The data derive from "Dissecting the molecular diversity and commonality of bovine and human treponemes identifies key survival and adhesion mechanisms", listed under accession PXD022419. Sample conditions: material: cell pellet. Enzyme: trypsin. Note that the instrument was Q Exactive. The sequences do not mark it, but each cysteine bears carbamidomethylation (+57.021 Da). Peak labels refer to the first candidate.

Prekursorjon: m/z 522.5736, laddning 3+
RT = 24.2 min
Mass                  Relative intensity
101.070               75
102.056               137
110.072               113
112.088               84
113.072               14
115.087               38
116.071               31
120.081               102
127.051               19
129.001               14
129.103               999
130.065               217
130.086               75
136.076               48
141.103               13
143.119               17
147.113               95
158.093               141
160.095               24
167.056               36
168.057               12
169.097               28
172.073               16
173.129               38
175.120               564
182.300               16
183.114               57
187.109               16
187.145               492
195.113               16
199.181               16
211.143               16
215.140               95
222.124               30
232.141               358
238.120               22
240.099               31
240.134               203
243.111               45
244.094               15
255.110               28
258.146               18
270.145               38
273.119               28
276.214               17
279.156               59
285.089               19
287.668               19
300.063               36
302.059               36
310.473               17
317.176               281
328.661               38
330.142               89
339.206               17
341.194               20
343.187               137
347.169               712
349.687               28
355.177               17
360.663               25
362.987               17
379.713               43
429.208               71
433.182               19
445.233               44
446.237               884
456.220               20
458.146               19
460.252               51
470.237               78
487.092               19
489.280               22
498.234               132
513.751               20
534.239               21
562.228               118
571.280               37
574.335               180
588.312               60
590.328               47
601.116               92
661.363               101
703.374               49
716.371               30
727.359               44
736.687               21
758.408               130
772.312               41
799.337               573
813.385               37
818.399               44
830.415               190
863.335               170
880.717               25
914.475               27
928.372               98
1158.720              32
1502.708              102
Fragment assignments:
* 175.120 = y1+ +R
* 347.169 = y3+ +GD
* 446.237 = y4+ +V
* 574.335 = y5+ +K
* 287.668 = y5++
* 703.374 = y6+ +E
* 818.399 = y7+ +D
* 433.182 = b3+ +M[+15.9949]RE
* 562.228 = b4+ +E
* 863.335 = b6+ +WD
* 158.093 = y1-NH3+
* 273.119 = y2-NH3+
* 330.142 = y3-NH3+
* 429.208 = y4-NH3+
* 279.156 = y5-NH3++
* 343.187 = y6-H2O++
* 498.234 = b4-CH4SO+
* 799.337 = b6-CH4SO+
* 102.056 = immonium E
* 112.088 = immonium R-NH3
Possible peptides:
- M[+15.9949]REEWDEKVGDR - 0.99
Modified residues: oxidation on M1 | Observed mass: 1564.699 Da